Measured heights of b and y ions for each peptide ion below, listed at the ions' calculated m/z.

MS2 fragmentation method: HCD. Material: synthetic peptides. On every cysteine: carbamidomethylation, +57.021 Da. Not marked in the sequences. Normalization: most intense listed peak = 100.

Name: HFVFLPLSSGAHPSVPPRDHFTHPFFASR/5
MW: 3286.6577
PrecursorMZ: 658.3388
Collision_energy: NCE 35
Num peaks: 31
175.119 38 y1+
285.135 100 b2+
322.681 5 b5++
333.188 10 y3+
362.692 46 y6++
371.208 8 b6++
384.203 32 b3+
464.247 5 b13+++
480.257 44 y4+
531.271 48 b4+
571.287 4 y14+++
604.309 6 y15+++
623.809 6 y10++
627.325 48 y5+
633.320 7 y16+++
644.355 80 b5+
647.341 4 b12++
665.671 23 y17+++
711.357 10 y18+++
724.378 55 y6+
783.054 7 y21+++
812.065 18 y22+++
854.492 6 b7+
856.426 31 y14++
861.437 8 y7+
949.476 16 y16++
962.484 7 y8+
998.003 70 y17++
1066.532 7 y18++
1156.615 5 b11+
1246.612 6 y10+

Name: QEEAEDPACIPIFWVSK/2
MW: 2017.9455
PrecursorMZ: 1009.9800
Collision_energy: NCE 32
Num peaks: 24
147.113 6 y1+
234.145 34 y2+
258.108 30 b2+
333.213 22 y3+
387.151 26 b3+
458.188 9 b4+
519.293 33 y4+
587.231 6 b5+
659.355 5 y11++
666.361 33 y5+
702.258 10 b6+
779.445 2 y6+
870.348 2 b8+
876.498 100 y7+
989.582 13 y8+
1030.378 4 b9+
1143.462 4 b10+
1149.613 11 y9+
1220.650 6 y10+
1317.702 50 y11+
1432.729 11 y12+
1561.772 5 y13+
1632.809 3 y14+
1761.852 1 y15+

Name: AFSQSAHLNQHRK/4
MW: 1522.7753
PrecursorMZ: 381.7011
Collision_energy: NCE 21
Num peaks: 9
219.113 12 b2+
398.233 5 y6++
435.897 96 y11+++
466.762 12 y7++
484.920 42 y12+++
502.281 10 y8++
545.797 100 y9++
609.826 15 y10++
653.342 19 y11++

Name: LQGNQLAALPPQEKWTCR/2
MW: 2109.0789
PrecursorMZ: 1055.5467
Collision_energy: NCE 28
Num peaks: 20
175.119 1 y1+
242.150 2 b2+
413.214 3 b4+
436.197 2 y3+
541.273 5 b5+
622.277 4 y4+
654.357 2 b6+
725.394 3 b7+
750.372 4 y5+
796.431 10 b8+
879.414 1 y6+
909.515 16 b9+
934.975 7 y16++
999.005 2 y17++
1104.526 6 y8+
1201.578 100 y9+
1314.662 13 y10+
1385.699 10 y11+
1456.737 10 y12+
1569.821 3 y13+

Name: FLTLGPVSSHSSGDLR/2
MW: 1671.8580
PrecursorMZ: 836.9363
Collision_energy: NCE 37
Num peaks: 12
175.119 49 y1+
261.160 37 b2+
288.203 100 y2+
362.207 25 b3+
599.794 21 y12++
634.315 14 y6+
771.374 18 y7+
858.406 15 y8+
945.438 41 y9+
1141.560 41 y11+
1198.581 54 y12+
1412.713 12 y14+

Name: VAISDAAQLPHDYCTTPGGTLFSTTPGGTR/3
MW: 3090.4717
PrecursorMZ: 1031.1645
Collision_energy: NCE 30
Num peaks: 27
171.113 28 b2+
175.119 16 y1+
284.197 11 b3+
371.229 5 b4+
390.210 5 y4+
486.256 5 b5+
487.262 71 y5+
557.293 10 b6+
588.310 22 y6+
628.330 7 b7+
674.846 56 y14++
689.358 23 y7+
725.370 12 y15++
756.389 17 b8+
776.390 61 y8+
869.473 8 b9+
923.458 78 y9+
1036.542 22 y10+
1112.010 23 y21++
1137.590 10 y11+
1168.552 8 y22++
1194.611 12 y12+
1251.633 20 y13+
1303.619 9 y25++
1348.686 100 y14+
1404.648 13 y27++
1743.801 9 b16+

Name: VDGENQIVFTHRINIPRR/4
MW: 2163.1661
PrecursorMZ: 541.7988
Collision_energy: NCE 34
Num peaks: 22
175.119 100 y1+
214.640 2 y3++
215.103 17 b2+
271.182 2 y4++
272.124 4 b3+
384.746 4 y6++
388.235 3 y9+++
401.167 2 b4+
428.273 12 y3+
437.258 7 y10+++
462.796 11 y7++
470.281 15 y11+++
507.976 12 y12+++
531.326 16 y8++
550.662 6 y13+++
581.849 7 y9++
588.676 13 y14+++
650.698 17 y16+++
689.040 20 y17+++
704.918 36 y11++
761.460 14 y12++
882.511 4 y14++

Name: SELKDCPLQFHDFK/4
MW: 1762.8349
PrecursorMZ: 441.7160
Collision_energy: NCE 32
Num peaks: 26
147.113 45 y1+
217.082 56 b2+
273.637 9 y4++
294.181 100 y2+
330.166 2 b3+
344.515 4 y8+++
347.171 7 y5++
367.163 1 b6++
409.208 32 y3+
411.201 3 y6++
415.689 1 b7++
467.743 7 y7++
478.899 7 y11+++
516.269 28 y8++
516.594 4 y12+++
546.267 40 y4+
573.288 2 b5+
596.284 9 y9++
653.798 9 y10++
693.336 47 y5+
717.845 11 y11++
733.319 8 b6+
821.394 27 y6+
934.478 12 y7+
1031.531 25 y8+
1191.562 1 y9+

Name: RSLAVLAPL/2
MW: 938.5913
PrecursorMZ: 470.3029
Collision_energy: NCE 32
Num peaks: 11
132.102 1 y1+
229.155 100 y2+
244.140 1 b2+
264.169 1 b5++
300.192 4 y3+
320.711 1 b6++
356.229 1 b7++
428.262 3 b4+
527.330 17 b5+
640.414 32 b6+
711.451 67 b7+

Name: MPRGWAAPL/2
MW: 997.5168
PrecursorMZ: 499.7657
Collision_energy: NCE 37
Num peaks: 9
132.102 10 y1+
229.155 100 y2+
300.192 5 y3+
385.202 4 b3+
442.223 2 b4+
628.302 5 b5+
699.340 26 b6+
770.377 40 b7+
867.484 4 y8+

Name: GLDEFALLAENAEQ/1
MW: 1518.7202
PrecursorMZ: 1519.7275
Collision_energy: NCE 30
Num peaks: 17
147.076 8 y1+
171.113 4 b2+
276.119 7 y2+
286.140 17 b3+
347.156 5 y3+
415.182 15 b4+
562.251 16 b5+
590.242 4 y5+
633.288 91 b6+
746.372 100 b7+
774.363 12 y7+
859.456 33 b8+
887.447 5 y8+
930.493 19 b9+
1059.536 7 b10+
1173.579 4 b11+
1244.616 15 b12+

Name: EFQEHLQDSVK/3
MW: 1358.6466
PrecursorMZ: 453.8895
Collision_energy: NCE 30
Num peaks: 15
147.113 85 y1+
246.181 17 y2+
277.118 1 b2+
333.213 65 y3+
345.195 4 y6++
413.725 100 y7++
448.240 55 y4+
478.246 47 y8++
542.275 24 y9++
576.299 70 y5+
615.809 16 y10++
689.383 96 y6+
784.362 1 b6+
826.442 27 y7+
955.484 6 y8+